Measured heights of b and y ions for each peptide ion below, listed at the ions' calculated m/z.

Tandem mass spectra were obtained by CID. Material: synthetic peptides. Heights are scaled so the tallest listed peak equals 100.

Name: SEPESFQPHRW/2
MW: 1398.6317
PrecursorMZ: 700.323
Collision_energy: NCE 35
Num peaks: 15
314.135 2 b3
361.198 5 y2
443.177 1 b4
479.238 2 y7++
498.257 1 y3
592.286 100 y9++
595.310 28 y4
598.278 16 b10++
677.278 3 b6
723.369 5 y5
805.336 5 b7
870.437 3 y6
957.469 6 y7
1039.448 3 b9
1183.564 4 y9

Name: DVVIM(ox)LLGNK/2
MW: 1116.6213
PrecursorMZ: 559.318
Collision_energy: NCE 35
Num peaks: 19
215.103 31 b2
261.156 13 y2
314.171 35 b3
318.177 79 y3
346.194 2 y6++
402.736 10 y7++
427.255 22 b4
431.261 35 y4
452.270 54 y8++
501.804 4 y9++
544.345 19 y5
574.291 13 b5
687.375 33 b6
691.381 42 y6
800.459 100 b7
804.465 74 y7
857.480 17 b8
903.533 65 y8
971.523 13 b9

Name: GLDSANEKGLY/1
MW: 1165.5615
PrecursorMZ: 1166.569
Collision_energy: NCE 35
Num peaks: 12
444.209 1 b5
480.282 12 y4
558.252 1 b6
609.324 5 y5
687.294 13 b7
723.367 6 y6
794.404 3 y7
815.389 11 b8
872.411 19 b9
881.436 23 y8
985.495 100 b10
996.463 5 y9

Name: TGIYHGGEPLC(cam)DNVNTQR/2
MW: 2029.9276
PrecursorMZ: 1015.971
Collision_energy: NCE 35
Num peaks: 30
404.225 2 y3
518.268 6 y4
572.283 13 b5
617.337 3 y5
629.304 7 b6
686.326 5 b7
730.333 1 y13++
731.379 36 y6
798.863 39 y14++
814.362 1 b15++
815.368 48 b8
846.406 7 y7
880.394 13 y15++
912.421 2 b9
936.937 5 y16++
965.447 4 y17++
1006.437 18 y8
1025.505 3 b10
1119.521 2 y9
1185.536 3 b11
1216.574 100 y10
1300.563 25 b12
1345.616 6 y11
1402.638 19 y12
1414.606 3 b13
1459.659 59 y13
1513.674 6 b14
1596.718 9 y14
1627.717 3 b15
1856.823 3 b17

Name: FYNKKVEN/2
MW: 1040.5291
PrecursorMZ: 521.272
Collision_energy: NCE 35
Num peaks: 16
262.103 5 y2
311.139 45 b2
361.172 5 y3
366.206 25 y6++
390.724 9 b6++
425.182 18 b3
447.738 55 y7++
455.245 61 b7++
489.267 30 y4
553.277 11 b4
617.362 25 y5
681.372 9 b5
731.405 100 y6
780.440 25 b6
894.468 5 y7
909.483 11 b7

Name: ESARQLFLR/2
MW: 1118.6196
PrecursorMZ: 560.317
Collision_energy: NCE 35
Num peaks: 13
175.119 15 y1
288.119 9 b3
416.761 4 y6++
435.271 24 y3
444.220 8 b4
452.280 6 y7++
495.796 100 y8++
548.355 16 y4
572.279 2 b5
676.414 23 y5
685.363 8 b6
832.431 17 b7
945.515 28 b8

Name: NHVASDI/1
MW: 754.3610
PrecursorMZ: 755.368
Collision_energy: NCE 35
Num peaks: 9
252.109 37 b2
334.161 11 y3
351.178 65 b3
405.198 14 y4
422.215 40 b4
504.266 12 y5
509.247 24 b5
624.274 100 b6
641.325 12 y6

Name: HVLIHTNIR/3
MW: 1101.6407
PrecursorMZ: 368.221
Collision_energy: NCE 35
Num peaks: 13
175.119 18 y1
237.135 45 b2
288.203 18 y2
300.684 64 b5++
320.680 36 y5++
350.219 45 b3
351.208 45 b6++
402.246 27 y3
433.764 45 y7++
463.303 64 b4
464.772 27 b8++
483.298 36 y8++
503.294 100 y4

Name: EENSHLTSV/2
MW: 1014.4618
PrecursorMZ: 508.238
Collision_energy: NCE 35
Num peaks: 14
205.118 100 y2
259.092 6 b2
306.166 13 y3
379.196 9 y7++
406.183 1 b7++
419.250 9 y4
449.699 23 b8++
556.309 4 y5
597.226 6 b5
643.341 6 y6
710.310 11 b6
757.384 14 y7
811.358 44 b7
898.390 10 b8

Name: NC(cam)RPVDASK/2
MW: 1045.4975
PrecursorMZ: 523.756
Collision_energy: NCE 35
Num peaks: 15
234.145 29 y2
260.142 4 y5++
305.182 21 y3
371.669 32 b6++
386.719 36 y7++
407.187 32 b7++
420.209 4 y4
431.182 14 b3
450.703 14 b8++
466.735 36 y8++
616.330 11 y6
742.330 50 b6
813.367 100 b7
900.399 100 b8
932.462 7 y8

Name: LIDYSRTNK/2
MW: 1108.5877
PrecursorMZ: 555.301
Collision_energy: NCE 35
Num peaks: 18
227.175 15 b2
261.156 2 y2
342.202 18 b3
362.203 3 y3
384.704 19 y6++
442.217 58 y7++
482.248 3 b8++
498.759 34 y8++
505.266 5 b4
518.305 7 y4
592.298 2 b5
605.337 21 y5
748.399 3 b6
768.400 35 y6
849.446 4 b7
883.427 100 y7
963.489 13 b8
996.511 3 y8

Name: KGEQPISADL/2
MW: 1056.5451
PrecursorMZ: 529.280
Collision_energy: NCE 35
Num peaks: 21
186.124 2 b2
247.129 44 y2
270.642 3 b5++
315.166 6 b3
318.166 9 y3
327.184 4 b6++
370.701 5 b7++
405.198 55 y4
406.219 18 b8++
443.225 48 b4
463.733 85 b9++
518.282 17 y5
540.278 3 b5
615.335 47 y6
653.362 100 b6
740.394 33 b7
743.393 6 y7
811.431 70 b8
872.436 5 y8
926.458 72 b9
929.457 9 y9

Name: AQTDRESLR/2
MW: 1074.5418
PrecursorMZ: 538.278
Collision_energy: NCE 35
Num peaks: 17
175.119 16 y1
200.103 7 b2
288.203 4 y2
301.151 3 b3
330.693 100 y5++
375.235 28 y3
388.206 16 y6++
416.178 2 b4
438.730 10 y7++
502.760 4 y8++
504.278 13 y4
572.279 5 b5
660.379 3 y5
701.321 19 b6
788.353 6 b7
876.453 1 y7
901.437 23 b8

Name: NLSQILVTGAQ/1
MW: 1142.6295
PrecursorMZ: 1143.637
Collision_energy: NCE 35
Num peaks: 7
443.225 1 b4
556.309 3 b5
669.393 5 b6
768.461 24 b7
869.509 19 b8
926.531 17 b9
997.568 100 b10